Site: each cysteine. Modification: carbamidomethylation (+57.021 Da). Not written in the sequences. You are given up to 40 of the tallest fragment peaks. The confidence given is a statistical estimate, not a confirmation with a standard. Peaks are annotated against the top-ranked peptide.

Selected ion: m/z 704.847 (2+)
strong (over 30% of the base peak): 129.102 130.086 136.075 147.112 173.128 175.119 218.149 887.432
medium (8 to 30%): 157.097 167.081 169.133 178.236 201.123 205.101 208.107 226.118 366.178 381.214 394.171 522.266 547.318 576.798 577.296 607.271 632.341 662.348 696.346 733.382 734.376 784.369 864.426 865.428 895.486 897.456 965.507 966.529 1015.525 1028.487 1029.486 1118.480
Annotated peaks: {"129.102": "y1-18", "130.086": "y1-17", "136.075": "Y immonium", "147.112": "y1", "201.123": "y2-17", "218.149": "y2", "366.178": "a3", "381.214": "y3", "394.171": "b3", "522.266": "b4", "576.798": "y9^2", "577.296": "y9^2 M+1", "784.369": "b6", "887.432": "y7", "1015.525": "y8", "1028.487": "b8", "1029.486": "b8 M+1"}
First choice: [Formyl]-LDHKFDLMYAK
Estimated confidence: 85%
Molecular formula: C65H97N15O18S
Calculated mass: 1407.6857 Da
Share of listed intensity explained: 52%
Backbone bonds with an ion: 7 of 10
Neutral mass: 1407.679 Da

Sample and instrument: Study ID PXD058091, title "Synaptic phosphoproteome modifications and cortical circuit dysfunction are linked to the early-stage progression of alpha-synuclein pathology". The sample was sourced from Mus musculus. Conditions of this sample: strain: C57; material: sensorimotor cortex homogenate; treatment: alpha-synuclein preformed fibrils; time: 3 months post-injection; extract: phosphopeptide enrichment (PolyMAC). The proteins were cleaved with trypsin. Mass spectrometer Orbitrap Fusion Lumos, fragmentation HCD.